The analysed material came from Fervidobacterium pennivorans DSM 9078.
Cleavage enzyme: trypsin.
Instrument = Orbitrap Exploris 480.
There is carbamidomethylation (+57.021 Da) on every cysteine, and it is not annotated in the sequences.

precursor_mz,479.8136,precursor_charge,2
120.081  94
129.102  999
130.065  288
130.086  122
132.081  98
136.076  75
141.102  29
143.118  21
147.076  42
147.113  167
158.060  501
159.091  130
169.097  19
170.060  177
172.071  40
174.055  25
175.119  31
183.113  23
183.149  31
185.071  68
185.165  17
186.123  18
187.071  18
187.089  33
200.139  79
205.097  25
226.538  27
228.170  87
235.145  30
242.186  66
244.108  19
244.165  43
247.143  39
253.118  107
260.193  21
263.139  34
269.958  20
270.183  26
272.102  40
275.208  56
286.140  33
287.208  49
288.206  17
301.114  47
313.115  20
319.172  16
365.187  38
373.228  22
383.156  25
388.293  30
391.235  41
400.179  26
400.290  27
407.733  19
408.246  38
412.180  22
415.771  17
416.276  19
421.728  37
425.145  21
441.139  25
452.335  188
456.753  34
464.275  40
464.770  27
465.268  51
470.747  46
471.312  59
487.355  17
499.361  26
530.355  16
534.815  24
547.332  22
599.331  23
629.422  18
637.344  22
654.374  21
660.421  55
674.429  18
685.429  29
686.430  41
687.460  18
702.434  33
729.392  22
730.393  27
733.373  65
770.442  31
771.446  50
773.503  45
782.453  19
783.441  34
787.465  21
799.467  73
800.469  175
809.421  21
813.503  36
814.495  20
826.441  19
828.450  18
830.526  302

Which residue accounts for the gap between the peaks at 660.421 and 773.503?
The separation is 113.082, consistent with leucine or isoleucine (L/I) at residue mass 113.084.

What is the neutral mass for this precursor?
Neutral mass = 2 × (m/z − 1.00728) = 957.613 Da.

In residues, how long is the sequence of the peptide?
Residues: 8.

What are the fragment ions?
ion	m/z
y1	147.11
y2	244.17
y3	391.24
y4	547.33
y5	660.42
y6	773.50
y7	830.53
y7^2	415.77
b2	186.12
y1-H2O	129.10
y1-NH3	130.09
y7-NH3	813.50
b2-NH3	169.10
imm F	120.08

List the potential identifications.
KGILRFPK
Certainty: almost certain

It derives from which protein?
Redox-sensing transcriptional repressor Rex (rex, H9UBT4), residues 7 to 14.